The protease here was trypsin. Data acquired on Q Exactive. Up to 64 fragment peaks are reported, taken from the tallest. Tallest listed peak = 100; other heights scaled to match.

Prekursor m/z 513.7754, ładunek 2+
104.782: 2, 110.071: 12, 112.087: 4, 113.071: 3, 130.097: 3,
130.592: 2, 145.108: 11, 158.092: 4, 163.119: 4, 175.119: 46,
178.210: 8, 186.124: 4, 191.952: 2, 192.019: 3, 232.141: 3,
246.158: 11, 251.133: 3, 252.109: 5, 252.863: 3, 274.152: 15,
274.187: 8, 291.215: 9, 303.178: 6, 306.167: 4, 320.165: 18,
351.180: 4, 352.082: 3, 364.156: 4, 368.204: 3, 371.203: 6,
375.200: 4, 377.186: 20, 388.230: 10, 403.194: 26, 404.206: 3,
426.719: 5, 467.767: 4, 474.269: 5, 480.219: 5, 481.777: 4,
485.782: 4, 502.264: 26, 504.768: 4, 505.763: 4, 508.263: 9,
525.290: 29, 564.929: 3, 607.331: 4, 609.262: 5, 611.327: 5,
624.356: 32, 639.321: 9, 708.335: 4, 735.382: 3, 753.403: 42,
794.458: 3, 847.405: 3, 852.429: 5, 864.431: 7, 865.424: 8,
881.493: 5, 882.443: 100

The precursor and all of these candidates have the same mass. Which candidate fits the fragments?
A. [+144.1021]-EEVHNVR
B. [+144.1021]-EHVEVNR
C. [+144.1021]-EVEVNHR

A = [+144.1021]-EEVHNVR. Matches (b and y ions) = 14 for A, 8 for B and 7 for C.

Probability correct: 99%
Ions assigned: 110.071 (imm(H)), 112.087 (imm(R-NH3)), 145.108 (cleaved tag), 158.092 (y1-NH3+), 175.119 (y1+), 246.158 (a1+), 252.109 (int(HN)), 274.152 (b1+), 274.187 (y2+), 320.165 (b4++), 351.180 (int(VHN)), 371.203 (y3-NH3+), 375.200 (a2+), 377.186 (b5++), 388.230 (y3+), 403.194 (b2+), 426.719 (b6++), 474.269 (a3+), 480.219 (int(EVHN)), 502.264 (b3+), 504.768 (precursor-H2O++), 508.263 (y4-NH3+), 525.290 (y4+), 607.331 (y5-NH3+), 611.327 (a4+), 624.356 (y5+), 639.321 (b4+), 735.382 (y6-H2O+), 753.403 (y6+), 852.429 (b6+)